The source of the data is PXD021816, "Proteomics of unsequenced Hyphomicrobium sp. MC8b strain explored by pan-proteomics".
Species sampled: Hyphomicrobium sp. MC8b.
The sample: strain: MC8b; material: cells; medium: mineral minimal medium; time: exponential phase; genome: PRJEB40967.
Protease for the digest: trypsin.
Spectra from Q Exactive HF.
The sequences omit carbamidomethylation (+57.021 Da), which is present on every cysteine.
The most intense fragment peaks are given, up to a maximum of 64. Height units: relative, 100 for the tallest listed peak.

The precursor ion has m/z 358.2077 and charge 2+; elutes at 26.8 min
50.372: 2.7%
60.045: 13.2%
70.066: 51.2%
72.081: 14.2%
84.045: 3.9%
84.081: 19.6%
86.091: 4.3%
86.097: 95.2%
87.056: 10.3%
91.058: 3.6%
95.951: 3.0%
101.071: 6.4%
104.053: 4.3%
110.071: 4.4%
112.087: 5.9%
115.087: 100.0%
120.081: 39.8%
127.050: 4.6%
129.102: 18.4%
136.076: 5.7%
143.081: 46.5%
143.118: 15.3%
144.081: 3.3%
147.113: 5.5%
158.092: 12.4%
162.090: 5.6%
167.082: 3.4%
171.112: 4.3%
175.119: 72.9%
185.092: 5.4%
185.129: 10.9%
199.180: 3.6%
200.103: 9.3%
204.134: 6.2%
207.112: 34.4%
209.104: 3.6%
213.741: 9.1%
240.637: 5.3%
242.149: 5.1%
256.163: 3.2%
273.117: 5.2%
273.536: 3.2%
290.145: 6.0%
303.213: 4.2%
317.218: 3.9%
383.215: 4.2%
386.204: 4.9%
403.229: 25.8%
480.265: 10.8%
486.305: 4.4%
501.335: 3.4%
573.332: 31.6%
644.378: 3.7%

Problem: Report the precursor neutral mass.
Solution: 714.401 Da; that is (m/z − 1.00728) times 2.

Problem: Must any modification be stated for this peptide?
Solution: No.

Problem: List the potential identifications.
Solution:
- AAGLLDR, 0.99

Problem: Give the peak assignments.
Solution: 86.097 -> imm(L/I), 112.087 -> imm(R-NH3), 115.087 -> a2, 143.081 -> b2, 143.118 -> internal-GL-CO, 158.092 -> y1-NH3, 171.112 -> internal-GL, 175.119 -> y1, 200.103 -> b3, 242.149 -> internal-AGL, 273.117 -> y2-NH3, 290.145 -> y2, 386.204 -> y3-NH3, 403.229 -> y3, 573.332 -> y5